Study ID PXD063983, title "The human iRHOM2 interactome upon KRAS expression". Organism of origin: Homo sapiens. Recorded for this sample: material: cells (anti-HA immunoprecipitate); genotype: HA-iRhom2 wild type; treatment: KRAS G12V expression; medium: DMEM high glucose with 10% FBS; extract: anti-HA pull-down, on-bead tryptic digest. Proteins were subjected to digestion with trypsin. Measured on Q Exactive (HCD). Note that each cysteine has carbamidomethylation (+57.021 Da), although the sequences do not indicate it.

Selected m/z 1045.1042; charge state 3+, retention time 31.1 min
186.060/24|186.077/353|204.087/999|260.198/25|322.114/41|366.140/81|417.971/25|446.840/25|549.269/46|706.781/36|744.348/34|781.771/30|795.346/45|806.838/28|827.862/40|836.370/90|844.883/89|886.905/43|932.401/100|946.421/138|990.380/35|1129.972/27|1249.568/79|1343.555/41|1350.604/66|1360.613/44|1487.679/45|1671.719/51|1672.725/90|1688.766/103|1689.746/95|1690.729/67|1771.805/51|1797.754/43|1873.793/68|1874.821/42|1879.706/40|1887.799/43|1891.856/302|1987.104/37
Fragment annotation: [(260.198, "y2"), (549.269, "y4"), (795.346, "y6"), (932.401, "y7"), (1249.568, "y10"), (1350.604, "y11"), (1487.679, "y12"), (744.348, "y12 2+"), (322.114, "b3-NH3"), (706.781, "b12-NH3 2+"), (186.077, "oxonium HexNAc-H2O"), (204.087, "oxonium HexNAc"), (366.140, "oxonium HexHexNAc"), (844.883, "Y0 2+"), (946.421, "Y1 2+"), (1688.766, "Y0"), (1891.856, "Y1")]
Best hit: SNHTGFLHMDCEIK with an N-glycan of about 1445 Da, composition not settled (0.90)
Neutral mass: 3132.291 Da